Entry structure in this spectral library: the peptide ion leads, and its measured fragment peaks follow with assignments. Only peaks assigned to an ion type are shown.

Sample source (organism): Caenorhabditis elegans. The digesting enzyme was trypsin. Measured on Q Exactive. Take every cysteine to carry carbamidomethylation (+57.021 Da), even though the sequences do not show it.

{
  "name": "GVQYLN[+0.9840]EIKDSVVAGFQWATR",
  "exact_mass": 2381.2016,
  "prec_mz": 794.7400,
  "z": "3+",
  "msms": [[175.119,12,"y1"],[285.156,29,"b3"],[292.131,7,"internal QY"],[347.203,13,"y3"],[448.216,14,"b4"],[533.283,22,"y4"],[561.301,11,"b5"],[661.335,17,"y5"],[808.407,32,"y6"],[865.432,100,"y7"],[936.464,89,"y8"],[1035.534,71,"y9"],[1049.535,18,"y18++"],[1230.598,19,"b11-H2O"],[1248.609,19,"b11"],[1336.670,7,"y12"],[1347.665,11,"b12"]]
}
Probability correct: 95%